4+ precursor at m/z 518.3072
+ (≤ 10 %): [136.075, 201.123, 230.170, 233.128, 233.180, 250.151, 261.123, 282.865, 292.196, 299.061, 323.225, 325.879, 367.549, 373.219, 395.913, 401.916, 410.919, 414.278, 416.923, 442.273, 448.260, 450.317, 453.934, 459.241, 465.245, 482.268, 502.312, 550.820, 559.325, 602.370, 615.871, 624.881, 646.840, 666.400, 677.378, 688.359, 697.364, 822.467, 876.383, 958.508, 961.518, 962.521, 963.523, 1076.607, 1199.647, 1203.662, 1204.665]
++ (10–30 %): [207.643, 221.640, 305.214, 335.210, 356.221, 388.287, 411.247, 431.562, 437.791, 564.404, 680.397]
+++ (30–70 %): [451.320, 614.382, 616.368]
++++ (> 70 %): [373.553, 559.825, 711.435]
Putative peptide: [TMTpro]-HK[TMTpro]EDLQPYK[TMTpro]
ID confidence: 99%
Mods: a TMTpro tag on the N-terminus, a TMTpro tag on K2 and a TMTpro tag on K9
Monoisotopic mass: 2069.2091 Da
Mass error: -4.5 ppm
Intensity explained: 75%
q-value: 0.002
Protein match: DnaJ homolog subfamily C member 13 (DNAJC13, O75165)
Location: 1383-1391
Species: Homo sapiens
Neutral mass: 2069.200 Da
Peak labels: 451.320 is y1 | 614.382 is y2 | 711.435 is y3 | 356.221 is y3^2+ | 442.273 is b1 | 221.640 is b1^2+ | 437.791 is b2^2+ | 292.196 is b2^3+ | 502.312 is b3^2+ | 335.210 is b3^3+ | 559.825 is b4^2+ | 373.553 is b4^3+ | 616.368 is b5^2+ | 411.247 is b5^3+ | 680.397 is b6^2+ | 453.934 is b6^3+ | 822.467 is y4-NH3 | 550.820 is b4-H2O^2+ | 414.278 is a1 | 233.128 is int PY-CO | 261.123 is int PY | 677.378 is int K[TMTpro]ED | 136.075 is imm. Y | 305.214 is intact tag

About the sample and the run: Taxonomy: Homo sapiens. Sample details: strain: SK-N-BE(2)C; material: cells; medium: DMEM with 10% fetal bovine serum; mixed conditions: Regorafenib vs DMSO vehicle, DHODH shRNA knockdown vs LacZ control; fraction: fraction 7. Protein cleavage by trypsin. Peptides were fragmented with HCD and the spectra were recorded on Orbitrap Fusion Lumos.